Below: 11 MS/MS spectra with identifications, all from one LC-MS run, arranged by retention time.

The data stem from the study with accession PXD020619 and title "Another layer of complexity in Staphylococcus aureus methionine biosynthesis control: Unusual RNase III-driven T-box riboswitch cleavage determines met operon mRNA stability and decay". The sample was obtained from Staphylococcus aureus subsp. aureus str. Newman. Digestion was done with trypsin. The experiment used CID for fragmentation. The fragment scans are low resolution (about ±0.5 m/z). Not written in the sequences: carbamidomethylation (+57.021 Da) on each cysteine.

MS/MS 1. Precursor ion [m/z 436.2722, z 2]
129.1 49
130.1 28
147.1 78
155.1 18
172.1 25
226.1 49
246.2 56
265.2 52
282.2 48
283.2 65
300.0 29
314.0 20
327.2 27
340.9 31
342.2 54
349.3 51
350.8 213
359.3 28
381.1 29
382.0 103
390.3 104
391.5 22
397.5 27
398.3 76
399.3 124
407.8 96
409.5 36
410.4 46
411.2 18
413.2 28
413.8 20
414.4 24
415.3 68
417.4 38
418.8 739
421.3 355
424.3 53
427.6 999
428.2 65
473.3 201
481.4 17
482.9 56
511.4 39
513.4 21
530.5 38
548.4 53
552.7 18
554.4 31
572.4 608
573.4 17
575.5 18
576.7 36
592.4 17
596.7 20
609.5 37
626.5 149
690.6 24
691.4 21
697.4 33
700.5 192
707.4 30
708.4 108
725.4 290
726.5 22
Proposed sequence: GNKVNIVK, probability 0.99
Modified residues: none
Monoisotopic mass: 870.5287 Da
Mass error: +1.3 ppm
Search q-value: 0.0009
Neutral mass: 870.530 Da
Peaks accounted for:
129.1 49 y1-H2O
130.1 28 unassigned
147.1 78 y1
155.1 18 unassigned
172.1 25 b2
226.1 49 unassigned
246.2 56 y2
265.2 52 unassigned
282.2 48 b3-H2O
283.2 65 b3-NH3
300.0 29 unassigned
314.0 20 unassigned
327.2 27 unassigned
340.9 31 unassigned
342.2 54 y3-NH3
349.3 51 unassigned
350.8 213 y6++
359.3 28 y3
381.1 29 unassigned
382.0 103 unassigned
390.3 104 unassigned
391.5 22 unassigned
397.5 27 unassigned
398.3 76 unassigned
399.3 124 b4
407.8 96 y7++
409.5 36 unassigned
410.4 46 unassigned
411.2 18 unassigned
413.2 28 unassigned
413.8 20 unassigned
414.4 24 unassigned
415.3 68 unassigned
417.4 38 unassigned
418.8 739 unassigned
421.3 355 unassigned
424.3 53 unassigned
427.6 999 precursor-H2O++
428.2 65 unassigned
473.3 201 y4
481.4 17 unassigned
482.9 56 unassigned
511.4 39 unassigned
513.4 21 b5
530.5 38 unassigned
548.4 53 unassigned
552.7 18 unassigned
554.4 31 y5-H2O
572.4 608 y5
573.4 17 y5 13C
575.5 18 unassigned
576.7 36 unassigned
592.4 17 unassigned
596.7 20 unassigned
609.5 37 unassigned
626.5 149 b6
690.6 24 unassigned
691.4 21 unassigned
697.4 33 unassigned
700.5 192 y6
707.4 30 b7-H2O
708.4 108 b7-NH3
725.4 290 b7
726.5 22 b7 13C

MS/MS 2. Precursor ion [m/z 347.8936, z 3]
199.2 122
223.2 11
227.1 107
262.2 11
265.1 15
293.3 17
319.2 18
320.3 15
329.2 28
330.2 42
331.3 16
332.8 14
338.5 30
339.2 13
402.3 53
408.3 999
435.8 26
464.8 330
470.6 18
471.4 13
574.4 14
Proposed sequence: ILIQEGIKK, probability 0.99
Modified residues: none
Monoisotopic mass: 1040.6594 Da
Mass error: -0.4 ppm
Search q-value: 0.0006
Source protein: Putative TrmH family tRNA/rRNA methyltransferase (NWMN_0494, Q9AGT0)
Neutral mass: 1040.659 Da
Peaks accounted for:
199.2 122 a2
223.2 11 unassigned
227.1 107 b2
262.2 11 unassigned
265.1 15 unassigned
293.3 17 unassigned
319.2 18 unassigned
320.3 15 unassigned
329.2 28 unassigned
330.2 42 unassigned
331.3 16 unassigned
332.8 14 unassigned
338.5 30 unassigned
339.2 13 unassigned
402.3 53 unassigned
408.3 999 y7++
435.8 26 unassigned
464.8 330 y8++
470.6 18 unassigned
471.4 13 unassigned
574.4 14 unassigned

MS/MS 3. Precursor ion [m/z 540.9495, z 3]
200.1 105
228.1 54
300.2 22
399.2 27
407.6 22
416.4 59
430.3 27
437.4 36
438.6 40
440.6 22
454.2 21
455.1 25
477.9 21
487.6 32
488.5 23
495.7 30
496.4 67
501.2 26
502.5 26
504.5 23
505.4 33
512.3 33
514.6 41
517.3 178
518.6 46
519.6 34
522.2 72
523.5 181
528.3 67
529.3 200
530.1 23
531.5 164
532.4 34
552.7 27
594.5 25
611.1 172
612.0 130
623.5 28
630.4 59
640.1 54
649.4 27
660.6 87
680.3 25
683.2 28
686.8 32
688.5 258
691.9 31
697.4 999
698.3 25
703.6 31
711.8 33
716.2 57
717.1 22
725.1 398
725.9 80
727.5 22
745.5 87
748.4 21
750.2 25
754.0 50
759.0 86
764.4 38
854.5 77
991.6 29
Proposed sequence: NIDKYNQDLTQIR, probability 0.99
Modified residues: none
Monoisotopic mass: 1619.8267 Da
Mass error: -0.0 ppm
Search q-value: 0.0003
Source protein: Peptide chain release factor 2 (prfB, Q99VM1)
Neutral mass: 1619.827 Da
Peaks accounted for:
200.1 105 a2
228.1 54 b2
300.2 22 unassigned
399.2 27 unassigned
407.6 22 unassigned
416.4 59 y3
430.3 27 unassigned
437.4 36 y7++
438.6 40 unassigned
440.6 22 unassigned
454.2 21 unassigned
455.1 25 unassigned
477.9 21 unassigned
487.6 32 unassigned
488.5 23 unassigned
495.7 30 unassigned
496.4 67 unassigned
501.2 26 unassigned
502.5 26 unassigned
504.5 23 unassigned
505.4 33 unassigned
512.3 33 unassigned
514.6 41 unassigned
517.3 178 y4
518.6 46 unassigned
519.6 34 unassigned
522.2 72 unassigned
523.5 181 unassigned
528.3 67 unassigned
529.3 200 unassigned
530.1 23 unassigned
531.5 164 unassigned
532.4 34 unassigned
552.7 27 unassigned
594.5 25 unassigned
611.1 172 unassigned
612.0 130 unassigned
623.5 28 unassigned
630.4 59 y5
640.1 54 unassigned
649.4 27 unassigned
660.6 87 unassigned
680.3 25 unassigned
683.2 28 unassigned
686.8 32 unassigned
688.5 258 y11-H2O++
691.9 31 unassigned
697.4 999 y11++
698.3 25 unassigned
703.6 31 unassigned
711.8 33 unassigned
716.2 57 unassigned
717.1 22 unassigned
725.1 398 unassigned
725.9 80 unassigned
727.5 22 unassigned
745.5 87 y6
748.4 21 b6
750.2 25 unassigned
754.0 50 y12++
759.0 86 unassigned
764.4 38 unassigned
854.5 77 unassigned
991.6 29 b8

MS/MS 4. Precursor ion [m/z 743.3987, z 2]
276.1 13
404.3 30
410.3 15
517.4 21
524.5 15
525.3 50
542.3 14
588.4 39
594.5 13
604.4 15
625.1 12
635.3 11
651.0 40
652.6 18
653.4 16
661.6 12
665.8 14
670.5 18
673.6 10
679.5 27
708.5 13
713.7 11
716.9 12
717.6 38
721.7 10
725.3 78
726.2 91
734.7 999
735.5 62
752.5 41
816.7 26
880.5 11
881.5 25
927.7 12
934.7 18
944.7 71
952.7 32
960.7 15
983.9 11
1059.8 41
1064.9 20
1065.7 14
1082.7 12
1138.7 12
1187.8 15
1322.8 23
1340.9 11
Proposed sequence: QGLQDQVEALKEK, probability 0.99
Modified residues: none
Monoisotopic mass: 1484.7835 Da
Mass error: -0.4 ppm
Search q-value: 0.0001
Source protein: Bifunctional protein FolD (folD, A6QFS2)
Neutral mass: 1484.783 Da
Peaks accounted for:
276.1 13 unassigned
404.3 30 y3
410.3 15 unassigned
517.4 21 y4
524.5 15 unassigned
525.3 50 b5-NH3
542.3 14 unassigned
588.4 39 y5
594.5 13 unassigned
604.4 15 unassigned
625.1 12 unassigned
635.3 11 unassigned
651.0 40 y11++
652.6 18 unassigned
653.4 16 unassigned
661.6 12 unassigned
665.8 14 unassigned
670.5 18 unassigned
673.6 10 unassigned
679.5 27 y12++
708.5 13 unassigned
713.7 11 unassigned
716.9 12 unassigned
717.6 38 y6
721.7 10 unassigned
725.3 78 unassigned
726.2 91 unassigned
734.7 999 precursor-H2O++
735.5 62 unassigned
752.5 41 b7-NH3
816.7 26 y7
880.5 11 unassigned
881.5 25 b8-NH3
927.7 12 unassigned
934.7 18 unassigned
944.7 71 y8
952.7 32 b9-NH3
960.7 15 unassigned
983.9 11 unassigned
1059.8 41 y9
1064.9 20 unassigned
1065.7 14 unassigned
1082.7 12 unassigned
1138.7 12 unassigned
1187.8 15 unassigned
1322.8 23 b12-NH3
1340.9 11 unassigned

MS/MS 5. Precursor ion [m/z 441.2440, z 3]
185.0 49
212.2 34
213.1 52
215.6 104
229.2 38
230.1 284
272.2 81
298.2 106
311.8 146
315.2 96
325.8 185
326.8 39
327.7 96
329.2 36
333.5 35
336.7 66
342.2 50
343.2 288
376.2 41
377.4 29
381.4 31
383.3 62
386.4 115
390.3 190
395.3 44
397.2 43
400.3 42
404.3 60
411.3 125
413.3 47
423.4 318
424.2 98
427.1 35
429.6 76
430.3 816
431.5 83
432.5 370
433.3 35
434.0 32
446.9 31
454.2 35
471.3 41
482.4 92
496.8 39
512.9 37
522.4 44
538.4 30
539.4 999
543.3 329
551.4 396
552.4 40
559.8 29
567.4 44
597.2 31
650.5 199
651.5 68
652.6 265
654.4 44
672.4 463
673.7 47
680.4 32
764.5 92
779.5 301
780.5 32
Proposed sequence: KFGAFVELPEGK, probability 0.99
Modified residues: none
Monoisotopic mass: 1320.7078 Da
Mass error: +1.8 ppm
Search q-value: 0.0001
Source protein: Polyribonucleotide nucleotidyltransferase (NWMN_0470, A0A0H3K746)
Neutral mass: 1320.710 Da
Peaks accounted for:
185.0 49 unassigned
212.2 34 unassigned
213.1 52 unassigned
215.6 104 y4++
229.2 38 unassigned
230.1 284 unassigned
272.2 81 y5++
298.2 106 unassigned
311.8 146 unassigned
315.2 96 b3-H2O or y3-H2O
325.8 185 b6++
326.8 39 unassigned
327.7 96 y6-H2O++
329.2 36 unassigned
333.5 35 unassigned
336.7 66 unassigned
342.2 50 unassigned
343.2 288 unassigned
376.2 41 unassigned
377.4 29 unassigned
381.4 31 unassigned
383.3 62 unassigned
386.4 115 y7++ or b4-H2O
390.3 190 b7++
395.3 44 unassigned
397.2 43 unassigned
400.3 42 unassigned
404.3 60 b4
411.3 125 unassigned
413.3 47 y4-NH3
423.4 318 unassigned
424.2 98 unassigned
427.1 35 unassigned
429.6 76 unassigned
430.3 816 y4
431.5 83 y4 13C
432.5 370 unassigned
433.3 35 unassigned
434.0 32 unassigned
446.9 31 b8++
454.2 35 unassigned
471.3 41 unassigned
482.4 92 unassigned
496.8 39 unassigned
512.9 37 unassigned
522.4 44 unassigned
538.4 30 unassigned
539.4 999 unassigned
543.3 329 y5
551.4 396 b5
552.4 40 b5 13C
559.8 29 unassigned
567.4 44 unassigned
597.2 31 unassigned
650.5 199 b6
651.5 68 b6 13C
652.6 265 unassigned
654.4 44 unassigned
672.4 463 y6
673.7 47 unassigned
680.4 32 unassigned
764.5 92 unassigned
779.5 301 b7
780.5 32 b7 13C

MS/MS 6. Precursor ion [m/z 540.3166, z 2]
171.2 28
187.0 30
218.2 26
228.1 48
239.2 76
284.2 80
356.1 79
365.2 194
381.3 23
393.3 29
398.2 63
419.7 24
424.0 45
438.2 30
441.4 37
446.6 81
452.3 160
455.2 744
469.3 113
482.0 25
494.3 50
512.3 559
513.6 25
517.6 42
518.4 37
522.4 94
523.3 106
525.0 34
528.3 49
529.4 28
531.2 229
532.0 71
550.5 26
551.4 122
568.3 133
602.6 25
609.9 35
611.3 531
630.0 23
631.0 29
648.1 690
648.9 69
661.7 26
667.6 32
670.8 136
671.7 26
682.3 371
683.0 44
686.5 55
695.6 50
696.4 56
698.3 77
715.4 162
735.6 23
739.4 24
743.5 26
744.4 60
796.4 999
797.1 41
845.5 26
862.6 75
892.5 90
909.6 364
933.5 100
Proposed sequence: GLINAVFFAK, probability 0.99
Modified residues: none
Monoisotopic mass: 1078.6175 Da
Mass error: +1.0 ppm
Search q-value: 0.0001
Source protein: D-3-phosphoglycerate dehydrogenase (serA, A0A0H3KDB7)
Neutral mass: 1078.619 Da
Peaks accounted for:
171.2 28 b2
187.0 30 unassigned
218.2 26 y2
228.1 48 unassigned
239.2 76 unassigned
284.2 80 b3
356.1 79 unassigned
365.2 194 y3
381.3 23 b4-NH3
393.3 29 unassigned
398.2 63 b4
419.7 24 unassigned
424.0 45 unassigned
438.2 30 unassigned
441.4 37 unassigned
446.6 81 unassigned
452.3 160 b5-NH3
455.2 744 y8++
469.3 113 b5
482.0 25 unassigned
494.3 50 y4-H2O
512.3 559 y4
513.6 25 unassigned
517.6 42 unassigned
518.4 37 unassigned
522.4 94 unassigned
523.3 106 unassigned
525.0 34 unassigned
528.3 49 unassigned
529.4 28 unassigned
531.2 229 precursor-H2O++
532.0 71 unassigned
550.5 26 unassigned
551.4 122 b6-NH3
568.3 133 b6
602.6 25 unassigned
609.9 35 unassigned
611.3 531 y5
630.0 23 unassigned
631.0 29 unassigned
648.1 690 unassigned
648.9 69 unassigned
661.7 26 unassigned
667.6 32 unassigned
670.8 136 unassigned
671.7 26 unassigned
682.3 371 y6
683.0 44 unassigned
686.5 55 unassigned
695.6 50 unassigned
696.4 56 unassigned
698.3 77 b7-NH3
715.4 162 b7
735.6 23 unassigned
739.4 24 unassigned
743.5 26 unassigned
744.4 60 unassigned
796.4 999 y7
797.1 41 unassigned
845.5 26 b8-NH3
862.6 75 b8
892.5 90 y8-NH3
909.6 364 y8
933.5 100 b9

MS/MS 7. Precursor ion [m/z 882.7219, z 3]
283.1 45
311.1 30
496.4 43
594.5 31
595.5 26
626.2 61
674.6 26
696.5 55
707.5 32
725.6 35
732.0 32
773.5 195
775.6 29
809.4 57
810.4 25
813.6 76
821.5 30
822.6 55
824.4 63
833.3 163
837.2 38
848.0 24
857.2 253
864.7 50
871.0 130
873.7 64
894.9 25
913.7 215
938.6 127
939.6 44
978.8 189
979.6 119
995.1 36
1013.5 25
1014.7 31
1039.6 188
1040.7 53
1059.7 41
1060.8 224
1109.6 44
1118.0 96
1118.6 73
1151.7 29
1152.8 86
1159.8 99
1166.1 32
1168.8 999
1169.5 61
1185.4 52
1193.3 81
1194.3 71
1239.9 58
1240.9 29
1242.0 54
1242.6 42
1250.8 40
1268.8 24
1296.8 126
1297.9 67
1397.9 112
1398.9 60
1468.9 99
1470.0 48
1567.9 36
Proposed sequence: YFTDYMLSYDYDADKGWHDLK, probability 0.99
Modified residues: none
Monoisotopic mass: 2645.1421 Da
Mass error: +0.7 ppm
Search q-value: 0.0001
Source protein: Probable branched-chain-amino-acid aminotransferase (ilvE, P63512)
Neutral mass: 2645.144 Da
Peaks accounted for:
283.1 45 a2
311.1 30 b2
496.4 43 unassigned
594.5 31 unassigned
595.5 26 unassigned
626.2 61 unassigned
674.6 26 y11++
696.5 55 unassigned
707.5 32 unassigned
725.6 35 unassigned
732.0 32 unassigned
773.5 195 y19-H2O+++
775.6 29 unassigned
809.4 57 unassigned
810.4 25 unassigned
813.6 76 y13++
821.5 30 b6
822.6 55 unassigned
824.4 63 unassigned
833.3 163 unassigned
837.2 38 unassigned
848.0 24 unassigned
857.2 253 y14++
864.7 50 unassigned
871.0 130 unassigned
873.7 64 unassigned
894.9 25 unassigned
913.7 215 y15++
938.6 127 unassigned
939.6 44 unassigned
978.8 189 y16++
979.6 119 unassigned
995.1 36 unassigned
1013.5 25 unassigned
1014.7 31 unassigned
1039.6 188 unassigned
1040.7 53 unassigned
1059.7 41 unassigned
1060.8 224 y17++
1109.6 44 unassigned
1118.0 96 y18++
1118.6 73 unassigned
1151.7 29 unassigned
1152.8 86 unassigned
1159.8 99 y19-H2O++ or y19-NH3++
1166.1 32 unassigned
1168.8 999 y19++
1169.5 61 unassigned
1185.4 52 unassigned
1193.3 81 unassigned
1194.3 71 unassigned
1239.9 58 unassigned
1240.9 29 unassigned
1242.0 54 unassigned
1242.6 42 unassigned
1250.8 40 b20++
1268.8 24 unassigned
1296.8 126 unassigned
1297.9 67 unassigned
1397.9 112 unassigned
1398.9 60 unassigned
1468.9 99 unassigned
1470.0 48 unassigned
1567.9 36 unassigned

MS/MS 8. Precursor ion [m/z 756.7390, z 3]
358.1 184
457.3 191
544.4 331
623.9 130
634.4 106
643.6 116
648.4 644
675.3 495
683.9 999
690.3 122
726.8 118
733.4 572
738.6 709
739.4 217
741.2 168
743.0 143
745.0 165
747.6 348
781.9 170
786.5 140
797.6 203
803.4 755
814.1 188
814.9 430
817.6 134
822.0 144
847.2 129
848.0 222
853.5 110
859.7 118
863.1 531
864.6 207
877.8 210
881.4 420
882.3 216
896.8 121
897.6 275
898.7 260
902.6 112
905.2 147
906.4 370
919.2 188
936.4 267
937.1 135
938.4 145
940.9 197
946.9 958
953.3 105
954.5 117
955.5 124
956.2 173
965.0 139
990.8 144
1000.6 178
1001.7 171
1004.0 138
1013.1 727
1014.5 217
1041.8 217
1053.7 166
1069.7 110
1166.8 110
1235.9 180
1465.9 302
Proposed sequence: AAAIDLAGRDVLEAVQMSVNPK, probability 0.99
Modified residues: none
Monoisotopic mass: 2267.1944 Da
Mass error: +0.4 ppm
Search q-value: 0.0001
Source protein: Flotillin-like protein FloA (floA, A6QHB6)
Neutral mass: 2267.195 Da
Peaks accounted for:
358.1 184 y3
457.3 191 y4
544.4 331 y5
623.9 130 unassigned
634.4 106 unassigned
643.6 116 unassigned
648.4 644 b13++ or y18+++
675.3 495 y6
683.9 999 b14++
690.3 122 unassigned
726.8 118 unassigned
733.4 572 b15++ or y21+++
738.6 709 unassigned
739.4 217 unassigned
741.2 168 unassigned
743.0 143 unassigned
745.0 165 unassigned
747.6 348 unassigned
781.9 170 unassigned
786.5 140 y7-NH3
797.6 203 b16++
803.4 755 y7
814.1 188 unassigned
814.9 430 unassigned
817.6 134 unassigned
822.0 144 y15++
847.2 129 unassigned
848.0 222 unassigned
853.5 110 unassigned
859.7 118 unassigned
863.1 531 b17++
864.6 207 unassigned
877.8 210 unassigned
881.4 420 unassigned
882.3 216 unassigned
896.8 121 unassigned
897.6 275 b18-H2O++
898.7 260 unassigned
902.6 112 y8
905.2 147 unassigned
906.4 370 b18++
919.2 188 unassigned
936.4 267 unassigned
937.1 135 unassigned
938.4 145 unassigned
940.9 197 unassigned
946.9 958 unassigned
953.3 105 unassigned
954.5 117 b10
955.5 124 unassigned
956.2 173 b19++
965.0 139 unassigned
990.8 144 unassigned
1000.6 178 unassigned
1001.7 171 unassigned
1004.0 138 unassigned
1013.1 727 b20++
1014.5 217 unassigned
1041.8 217 unassigned
1053.7 166 b11
1069.7 110 unassigned
1166.8 110 b12
1235.9 180 unassigned
1465.9 302 b15

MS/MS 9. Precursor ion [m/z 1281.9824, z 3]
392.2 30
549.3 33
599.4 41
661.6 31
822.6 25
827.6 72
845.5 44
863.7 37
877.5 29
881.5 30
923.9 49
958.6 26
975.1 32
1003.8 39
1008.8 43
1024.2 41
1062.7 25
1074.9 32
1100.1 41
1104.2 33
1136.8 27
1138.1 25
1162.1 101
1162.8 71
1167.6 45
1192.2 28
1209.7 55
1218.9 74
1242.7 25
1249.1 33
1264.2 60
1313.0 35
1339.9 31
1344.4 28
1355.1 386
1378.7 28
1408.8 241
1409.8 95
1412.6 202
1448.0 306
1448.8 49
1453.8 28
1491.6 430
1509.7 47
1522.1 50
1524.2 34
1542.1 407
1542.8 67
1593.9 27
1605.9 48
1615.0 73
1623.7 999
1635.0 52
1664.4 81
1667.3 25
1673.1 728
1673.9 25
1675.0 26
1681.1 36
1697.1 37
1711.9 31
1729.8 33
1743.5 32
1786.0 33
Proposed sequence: TGDLIVYTSADPVLQIAAHEDIIPLEELYDICEK, probability 0.90
Modified residues: only the fixed ones
Monoisotopic mass: 3842.9176 Da
Mass error: +2.0 ppm
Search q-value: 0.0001
Source protein: Phosphopentomutase (deoB, A6QDC3)
Neutral mass: 3842.925 Da
Peaks accounted for:
392.2 30 unassigned
549.3 33 y4
599.4 41 b6
661.6 31 unassigned
822.6 25 unassigned
827.6 72 y6
845.5 44 b8-H2O
863.7 37 b8
877.5 29 unassigned
881.5 30 unassigned
923.9 49 unassigned
958.6 26 unassigned
975.1 32 unassigned
1003.8 39 unassigned
1008.8 43 y16++
1024.2 41 unassigned
1062.7 25 unassigned
1074.9 32 unassigned
1100.1 41 unassigned
1104.2 33 unassigned
1136.8 27 b11
1138.1 25 unassigned
1162.1 101 b22++
1162.8 71 unassigned
1167.6 45 unassigned
1192.2 28 unassigned
1209.7 55 unassigned
1218.9 74 b23++
1242.7 25 unassigned
1249.1 33 unassigned
1264.2 60 unassigned
1313.0 35 unassigned
1339.9 31 unassigned
1344.4 28 unassigned
1355.1 386 y23++
1378.7 28 unassigned
1408.8 241 y11
1409.8 95 y11 13C
1412.6 202 y24++
1448.0 306 y25++
1448.8 49 unassigned
1453.8 28 unassigned
1491.6 430 y26++
1509.7 47 b28++
1522.1 50 y12
1524.2 34 unassigned
1542.1 407 y27++
1542.8 67 unassigned
1593.9 27 unassigned
1605.9 48 unassigned
1615.0 73 unassigned
1623.7 999 y28++
1635.0 52 y13
1664.4 81 unassigned
1667.3 25 unassigned
1673.1 728 y29++
1673.9 25 unassigned
1675.0 26 unassigned
1681.1 36 unassigned
1697.1 37 unassigned
1711.9 31 unassigned
1729.8 33 y30++
1743.5 32 unassigned
1786.0 33 unassigned

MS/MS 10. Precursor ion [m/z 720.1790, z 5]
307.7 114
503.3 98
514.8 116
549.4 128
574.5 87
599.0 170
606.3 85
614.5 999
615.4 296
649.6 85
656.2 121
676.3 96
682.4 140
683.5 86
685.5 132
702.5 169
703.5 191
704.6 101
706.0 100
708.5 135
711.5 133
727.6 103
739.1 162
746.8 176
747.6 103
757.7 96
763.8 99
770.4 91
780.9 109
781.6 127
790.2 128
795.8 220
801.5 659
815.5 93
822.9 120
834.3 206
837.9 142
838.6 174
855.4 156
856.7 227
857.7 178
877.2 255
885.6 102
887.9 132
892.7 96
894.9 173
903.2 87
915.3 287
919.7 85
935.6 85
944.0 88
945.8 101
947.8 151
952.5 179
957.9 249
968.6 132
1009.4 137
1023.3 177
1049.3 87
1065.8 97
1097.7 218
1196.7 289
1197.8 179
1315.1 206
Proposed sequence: GGVDLANEVLEVIDQPNSFKPLYELELPLEQK, probability 0.90
Modified residues: none
Monoisotopic mass: 3595.8661 Da
Mass error: -2.1 ppm
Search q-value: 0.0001
Source protein: Formate--tetrahydrofolate ligase (fhs, A6QHR5)
Neutral mass: 3595.859 Da
Peaks accounted for:
307.7 114 unassigned
503.3 98 unassigned
514.8 116 unassigned
549.4 128 unassigned
574.5 87 unassigned
599.0 170 unassigned
606.3 85 unassigned
614.5 999 y5
615.4 296 y5 13C
649.6 85 unassigned
656.2 121 unassigned
676.3 96 unassigned
682.4 140 unassigned
683.5 86 unassigned
685.5 132 unassigned
702.5 169 unassigned
703.5 191 unassigned
704.6 101 unassigned
706.0 100 unassigned
708.5 135 unassigned
711.5 133 unassigned
727.6 103 y6
739.1 162 unassigned
746.8 176 unassigned
747.6 103 unassigned
757.7 96 unassigned
763.8 99 y19+++
770.4 91 unassigned
780.9 109 unassigned
781.6 127 unassigned
790.2 128 unassigned
795.8 220 unassigned
801.5 659 y20+++
815.5 93 unassigned
822.9 120 unassigned
834.3 206 unassigned
837.9 142 unassigned
838.6 174 y7-H2O or b9-NH3
855.4 156 b9
856.7 227 y7
857.7 178 unassigned
877.2 255 unassigned
885.6 102 unassigned
887.9 132 unassigned
892.7 96 unassigned
894.9 173 unassigned
903.2 87 unassigned
915.3 287 unassigned
919.7 85 unassigned
935.6 85 unassigned
944.0 88 unassigned
945.8 101 unassigned
947.8 151 unassigned
952.5 179 unassigned
957.9 249 unassigned
968.6 132 b10
1009.4 137 unassigned
1023.3 177 y17++
1049.3 87 unassigned
1065.8 97 unassigned
1097.7 218 b11
1196.7 289 b12
1197.8 179 b12 13C
1315.1 206 b24++ or y22++

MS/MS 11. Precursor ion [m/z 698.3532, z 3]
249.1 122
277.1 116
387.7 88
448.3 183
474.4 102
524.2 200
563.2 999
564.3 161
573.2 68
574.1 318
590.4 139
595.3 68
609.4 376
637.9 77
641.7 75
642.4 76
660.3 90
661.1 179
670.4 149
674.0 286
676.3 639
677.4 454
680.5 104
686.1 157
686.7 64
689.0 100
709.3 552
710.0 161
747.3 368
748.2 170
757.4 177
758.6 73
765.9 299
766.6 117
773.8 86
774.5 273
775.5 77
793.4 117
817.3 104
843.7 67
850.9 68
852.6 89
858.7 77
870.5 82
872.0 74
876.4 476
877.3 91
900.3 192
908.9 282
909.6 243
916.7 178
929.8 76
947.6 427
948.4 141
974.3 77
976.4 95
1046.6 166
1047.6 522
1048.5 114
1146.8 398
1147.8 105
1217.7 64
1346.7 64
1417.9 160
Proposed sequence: YIIAEALSDAVAEALDWDK, probability 0.99
Modified residues: none
Monoisotopic mass: 2092.0365 Da
Mass error: +0.6 ppm
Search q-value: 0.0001
Source protein: Isoleucine--tRNA ligase (ileS, A6QG93)
Neutral mass: 2092.038 Da
Peaks accounted for:
249.1 122 a2
277.1 116 b2
387.7 88 unassigned
448.3 183 y3
474.4 102 y8++
524.2 200 y9++ or b10++
563.2 999 y4
564.3 161 y4 13C
573.2 68 unassigned
574.1 318 b11++
590.4 139 b5
595.3 68 unassigned
609.4 376 b12++
637.9 77 unassigned
641.7 75 unassigned
642.4 76 unassigned
660.3 90 y12++
661.1 179 unassigned
670.4 149 unassigned
674.0 286 b13++
676.3 639 y5
677.4 454 unassigned
680.5 104 unassigned
686.1 157 unassigned
686.7 64 unassigned
689.0 100 unassigned
709.3 552 b14++
710.0 161 unassigned
747.3 368 y6
748.2 170 y6 13C
757.4 177 unassigned
758.6 73 unassigned
765.9 299 b15++
766.6 117 unassigned
773.8 86 unassigned
774.5 273 b7
775.5 77 b7 13C
793.4 117 unassigned
817.3 104 y15++
843.7 67 unassigned
850.9 68 unassigned
852.6 89 y16++
858.7 77 unassigned
870.5 82 unassigned
872.0 74 unassigned
876.4 476 y7
877.3 91 y7 13C
900.3 192 unassigned
908.9 282 y17++
909.6 243 unassigned
916.7 178 b17++
929.8 76 unassigned
947.6 427 y8
948.4 141 y8 13C
974.3 77 b18++
976.4 95 b9
1046.6 166 y9
1047.6 522 b10
1048.5 114 b10 13C
1146.8 398 b11
1147.8 105 b11 13C
1217.7 64 b12
1346.7 64 b13
1417.9 160 b14